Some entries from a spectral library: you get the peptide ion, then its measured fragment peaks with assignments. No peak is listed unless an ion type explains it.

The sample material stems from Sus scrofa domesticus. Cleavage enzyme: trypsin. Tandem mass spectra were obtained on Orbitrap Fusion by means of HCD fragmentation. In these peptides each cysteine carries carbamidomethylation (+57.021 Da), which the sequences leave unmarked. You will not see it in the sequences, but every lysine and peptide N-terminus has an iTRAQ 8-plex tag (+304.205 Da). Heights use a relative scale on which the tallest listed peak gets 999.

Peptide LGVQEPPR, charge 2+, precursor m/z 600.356
158.093:131 [y(1)-17]
175.119:860 [y(1)]
255.147:198 [y(2)-17]
352.198:530 [y(3)-17]
369.225:999 [y(3)]
390.295:150 [a(1)]
418.292:630 [b(1)]
475.313:197 [b(2)]
574.392:121 [b(3)]
591.347:113 [p-18^2]
626.331:96 [y(5)]
702.441:163 [b(4)]
782.415:606 [y(7)]
831.488:214 [b(5)]
How sure: secure, 98%

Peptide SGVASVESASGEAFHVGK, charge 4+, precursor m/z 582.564
110.072:229 [immonium H]
131.082:109 [int. AS-28]
141.066:89 [int. AS-18]
159.076:133 [int. AS]
187.108:91 [int. SV]
209.140:113 [int. HV-28]
229.119:85 [int. VE]
237.135:110 [int. HV]
258.109:86 [int. GEA]
274.104:110 [int. SGE]
285.135:113 [int. FH]
345.141:94 [int. ASGE]
372.735:275 [y(4)^2]
392.241:172 [b(1)]
431.252:104 [b(2)-18]
449.262:666 [b(2)]
451.316:320 [y(1)]
481.789:92 [y(6)^2]
508.336:999 [y(2)]
520.337:269 [a(3)]
548.331:856 [b(3)]
574.821:144 [y(8)^2]
607.405:581 [y(3)]
618.338:236 [y(9)^2]
619.368:604 [b(4)]
653.855:86 [y(10)^2]
678.403:91 [a(5)]
688.389:975 [b(5)-18]
697.372:147 [y(11)^2]
706.400:585 [b(5)]
744.469:326 [y(4)]
805.469:139 [b(6)]
891.532:115 [y(5)]
1003.535:81 [b(8)-18]
How sure: secure, 99%